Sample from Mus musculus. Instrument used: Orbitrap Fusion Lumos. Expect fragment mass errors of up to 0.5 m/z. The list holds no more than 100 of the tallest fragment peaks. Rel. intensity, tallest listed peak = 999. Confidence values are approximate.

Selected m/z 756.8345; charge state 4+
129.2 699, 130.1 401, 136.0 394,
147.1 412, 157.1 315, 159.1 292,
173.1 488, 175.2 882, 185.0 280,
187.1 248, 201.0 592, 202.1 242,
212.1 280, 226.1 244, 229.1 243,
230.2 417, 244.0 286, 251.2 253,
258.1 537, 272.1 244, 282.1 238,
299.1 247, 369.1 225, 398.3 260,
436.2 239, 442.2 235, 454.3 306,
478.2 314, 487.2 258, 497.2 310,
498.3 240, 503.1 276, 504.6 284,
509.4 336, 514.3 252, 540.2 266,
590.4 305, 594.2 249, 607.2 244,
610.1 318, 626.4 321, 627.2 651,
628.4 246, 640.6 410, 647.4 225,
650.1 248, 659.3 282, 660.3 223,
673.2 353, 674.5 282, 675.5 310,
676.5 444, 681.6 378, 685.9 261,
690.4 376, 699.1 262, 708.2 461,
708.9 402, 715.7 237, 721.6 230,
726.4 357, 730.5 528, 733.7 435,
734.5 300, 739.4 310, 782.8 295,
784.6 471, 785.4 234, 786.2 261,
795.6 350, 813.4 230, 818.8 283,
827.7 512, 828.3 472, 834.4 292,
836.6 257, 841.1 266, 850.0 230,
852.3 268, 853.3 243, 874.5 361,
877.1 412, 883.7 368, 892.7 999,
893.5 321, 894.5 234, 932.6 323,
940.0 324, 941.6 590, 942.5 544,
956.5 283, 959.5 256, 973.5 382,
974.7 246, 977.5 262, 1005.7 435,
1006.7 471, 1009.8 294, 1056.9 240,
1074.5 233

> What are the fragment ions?
175.2: y(1)
540.2: y(4)
627.2: y(5)
726.4: y(6)
782.8: y(14)(2+)
877.1: y(16)(2+)
941.6: y(17)(2+)
201.0: b(2)
258.1: b(3)
973.5: b(11)
157.1: y(1)-H2O
436.2: y(3)-NH3
852.3: y(8)-H3PO4
977.5: y(19)-H3PO4(2+)
173.1: a(2)
230.2: a(3)
272.1: y(2)-H2O or b(6)(2+)
136.0: Y immonium
628.4: y(5) iso1

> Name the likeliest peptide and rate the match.
#1 AEGATLSNATGAVESTSQAGDRGS[+79.9663]VSSYDR 0.95

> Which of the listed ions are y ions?
y1, y4, y5, y6, y14, y16 and y17.

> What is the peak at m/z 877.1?
mz=877.1; ion=y(16)(2+); description=the last 16 residues (STSQAGDRGSVSSYDR), charge 2+